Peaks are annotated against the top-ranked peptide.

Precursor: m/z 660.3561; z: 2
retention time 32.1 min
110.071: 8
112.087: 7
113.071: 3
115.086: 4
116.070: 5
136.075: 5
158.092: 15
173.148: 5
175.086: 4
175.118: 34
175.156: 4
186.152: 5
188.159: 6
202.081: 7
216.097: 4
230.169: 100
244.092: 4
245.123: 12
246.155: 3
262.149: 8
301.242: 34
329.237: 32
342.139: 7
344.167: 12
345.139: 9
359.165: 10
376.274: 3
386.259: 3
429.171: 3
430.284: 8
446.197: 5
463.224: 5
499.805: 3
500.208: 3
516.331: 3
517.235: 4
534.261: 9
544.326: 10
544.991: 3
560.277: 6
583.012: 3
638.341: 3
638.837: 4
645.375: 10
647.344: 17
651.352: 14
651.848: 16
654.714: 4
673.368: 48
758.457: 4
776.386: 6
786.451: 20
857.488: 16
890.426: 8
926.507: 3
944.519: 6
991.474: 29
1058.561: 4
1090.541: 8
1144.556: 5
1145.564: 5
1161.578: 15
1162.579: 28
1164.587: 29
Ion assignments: 175.118 y1 | 262.149 y2 | 463.224 y4 | 534.261 y5 | 647.344 y6 | 776.386 y7 | 890.426 y8 | 991.474 y9 | 329.237 b1 | 430.284 b2 | 544.326 b3 | 673.368 b4 | 786.451 b5 | 857.488 b6 | 944.519 b7 | 1058.561 b8 | 158.092 y1-NH3 | 245.123 y2-NH3 | 359.165 y3-NH3 | 446.197 y4-NH3 | 517.235 y5-NH3 | 926.507 b7-H2O | 301.242 a1 | 516.331 a3 | 645.375 a4 | 758.457 a5 | 651.352 p-H2O 2+ | 651.848 p-NH3 2+ | 202.081 internal-SN | 216.097 internal-TN | 244.092 internal-NE | 345.139 internal-TNE | 112.087 imm. R-NH3 | 230.169 cleaved tag
Call: [TMT6plex]-VTNEIASNSR
Conf.: firm, 99%
Formula: C51[13C]4H95N16[15N]O20 | Explained intensity: 72% | Backbone bonds with an ion: 9 of 9 | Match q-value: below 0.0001 | From protein: DNA repair endonuclease XPF (Ercc4, Q9QZD4) | Residues: 88-97 | Organism: Mus musculus | Residues whose order the peaks leave open: none

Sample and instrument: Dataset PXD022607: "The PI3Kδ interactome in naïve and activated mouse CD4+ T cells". Species of origin: Mus musculus. Peptides were produced with trypsin as the protease. Fragmentation: HCD; instrument: Q Exactive Plus.